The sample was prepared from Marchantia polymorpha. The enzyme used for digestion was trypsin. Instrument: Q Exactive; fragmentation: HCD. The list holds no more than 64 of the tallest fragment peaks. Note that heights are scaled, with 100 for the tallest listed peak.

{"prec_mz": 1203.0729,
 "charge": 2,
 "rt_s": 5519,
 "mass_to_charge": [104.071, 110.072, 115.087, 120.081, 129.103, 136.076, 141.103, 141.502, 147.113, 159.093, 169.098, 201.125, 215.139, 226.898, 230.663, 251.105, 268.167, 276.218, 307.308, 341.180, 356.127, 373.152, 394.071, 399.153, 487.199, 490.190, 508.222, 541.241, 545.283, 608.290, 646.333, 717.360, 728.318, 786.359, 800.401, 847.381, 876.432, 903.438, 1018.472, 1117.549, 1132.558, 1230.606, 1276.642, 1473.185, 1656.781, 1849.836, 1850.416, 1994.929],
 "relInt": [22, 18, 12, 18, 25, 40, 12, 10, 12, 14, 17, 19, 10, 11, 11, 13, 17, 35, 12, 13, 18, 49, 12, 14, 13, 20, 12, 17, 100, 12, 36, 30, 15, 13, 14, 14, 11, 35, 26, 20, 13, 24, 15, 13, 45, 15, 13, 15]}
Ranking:
1. WADYVNPNSQLVDWATPWSR [90%]
Modifications: none
Elemental formula: C111H153N29O32
Theoretical neutral mass: 2404.1236 Da
Mass error: +3.2 ppm
Explained intensity: 43%
Bond coverage: 9 of 19
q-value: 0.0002
Protein match: Chlorophyll a-b binding protein, chloroplastic (AXG93_3457s1140, A0A176VZD6)
Protein's organism: Marchantia polymorpha
Order not shown by the fragments: W1-D3, Y4-N6, P7-Q10, P17-R20
Fragment matches:
136.08	imm Y
159.09	imm W
373.15	b3
545.28	y4
646.33	y5
717.36	y6
903.44	y7
1018.47	y8
1117.55	y9
1230.61	y10
1656.78	y14